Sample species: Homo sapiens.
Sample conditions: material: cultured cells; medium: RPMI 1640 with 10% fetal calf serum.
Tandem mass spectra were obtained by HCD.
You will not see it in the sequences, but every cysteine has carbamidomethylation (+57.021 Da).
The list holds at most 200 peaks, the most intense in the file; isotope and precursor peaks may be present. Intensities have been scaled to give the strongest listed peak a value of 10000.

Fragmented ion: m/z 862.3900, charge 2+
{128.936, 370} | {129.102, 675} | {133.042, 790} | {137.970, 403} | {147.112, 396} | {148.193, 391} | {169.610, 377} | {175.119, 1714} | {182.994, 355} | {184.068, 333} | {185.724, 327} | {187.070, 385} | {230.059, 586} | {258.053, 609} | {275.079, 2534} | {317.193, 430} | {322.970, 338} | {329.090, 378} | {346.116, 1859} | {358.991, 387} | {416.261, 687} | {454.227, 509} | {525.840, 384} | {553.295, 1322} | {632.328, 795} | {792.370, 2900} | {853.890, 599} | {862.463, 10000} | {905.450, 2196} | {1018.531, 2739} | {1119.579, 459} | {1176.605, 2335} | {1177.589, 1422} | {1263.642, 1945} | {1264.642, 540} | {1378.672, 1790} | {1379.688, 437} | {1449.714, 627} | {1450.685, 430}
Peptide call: CNADSGTLLCTDVAAR 99%
Modifications: only the fixed ones; Formula: C67H114N22O27S2; Theoretical neutral mass: 1722.7665 Da; Error: -0.6 ppm; Explained intensity: 58%; Source protein: ATP-dependent RNA helicase DDX18 (DDX18, Q9NVP1); Residues whose order the peaks leave open: C1-N2, T11-D12
Fragment annotation: {"133.04": "a1", "175.12": "y1", "187.07": "AD internal", "258.05": "b2-NH3", "275.08": "b2", "317.19": "y3", "329.09": "b3-NH3", "346.12": "b3", "416.26": "y4", "632.33": "y6", "792.37": "y7", "853.89": "precursor-NH3²⁺", "905.45": "y8", "1018.53": "y9", "1119.58": "y10", "1176.61": "y11", "1263.64": "y12", "1264.64": "y12+i", "1378.67": "y13", "1449.71": "y14"}